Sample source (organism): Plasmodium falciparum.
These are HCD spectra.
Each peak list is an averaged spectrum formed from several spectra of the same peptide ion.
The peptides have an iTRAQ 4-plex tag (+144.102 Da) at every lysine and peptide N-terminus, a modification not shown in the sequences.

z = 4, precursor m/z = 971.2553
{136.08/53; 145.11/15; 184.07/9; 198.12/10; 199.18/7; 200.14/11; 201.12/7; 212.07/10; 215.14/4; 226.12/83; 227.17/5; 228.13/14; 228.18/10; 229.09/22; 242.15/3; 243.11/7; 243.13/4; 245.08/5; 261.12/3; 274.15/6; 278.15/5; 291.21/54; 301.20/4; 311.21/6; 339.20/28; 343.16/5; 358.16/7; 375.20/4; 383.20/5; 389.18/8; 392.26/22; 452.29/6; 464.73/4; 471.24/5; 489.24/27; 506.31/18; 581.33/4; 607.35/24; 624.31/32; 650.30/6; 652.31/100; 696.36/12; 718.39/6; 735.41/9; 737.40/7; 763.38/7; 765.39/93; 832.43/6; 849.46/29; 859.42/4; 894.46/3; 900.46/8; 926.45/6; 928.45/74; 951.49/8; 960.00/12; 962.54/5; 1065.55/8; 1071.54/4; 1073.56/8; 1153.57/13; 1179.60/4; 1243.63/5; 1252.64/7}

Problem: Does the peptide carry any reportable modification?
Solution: None to report.

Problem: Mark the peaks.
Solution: 291.21 [y1 +K] | 392.26 [y2 +T] | 506.31 [y3 +N] | 607.35 [y4 +T] | 735.41 [y5 +Q] | 849.46 [y6 +N] | 962.54 [y7 +I] | 960.00 [y14(2+)] | 1073.56 [y16(2+) +NI] | 274.15 [b1 +E] | 375.20 [b2 +T] | 489.24 [b3 +N] | 652.31 [b4 +Y] | 765.39 [b5 +I] | 928.45 [b6 +Y] | 1153.57 [b8 +PQ] | 718.39 [y5-17] | 832.43 [y6-17] | 894.46 [y13-17(2+)] | 951.49 [y14-17(2+)] | 1243.63 [y19-17(2+)] | 624.31 [a4] | 737.40 [a5] | 900.46 [a6] | 198.12 [int. PQ-28] | 199.18 [int. II-28] | 200.14 [int. IN-28] | 215.14 [int. IE-28] | 226.12 [int. PQ] | 227.17 [int. II] | 228.13 [int. IN] | 229.09 [int. NN] | 242.15 [int. QI] | 243.11 [int. NQ] | 243.13 [int. IE] | 245.08 [int. ED] | 261.12 [int. YP] | 339.20 [int. PQI] | 343.16 [int. DIN] | 358.16 [int. IED] | 389.18 [int. YPQ] | 452.29 [int. PQII] | 471.24 [int. IIED] | 581.33 [int. PQIIE] | 696.36 [int. PQIIED] | 136.08 [Y immonium] | 145.11 [tag ion]

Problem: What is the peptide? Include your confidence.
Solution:
  ETNYIYPQIIEDININKNNNNNINQTNTK (0.99)

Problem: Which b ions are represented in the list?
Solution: b1, b2, b3, b4, b5, b6 and b8.

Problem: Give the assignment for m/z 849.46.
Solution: m/z 849.46 is due to y6, that is, the last 6 residues (NQTNTK), charge 1+.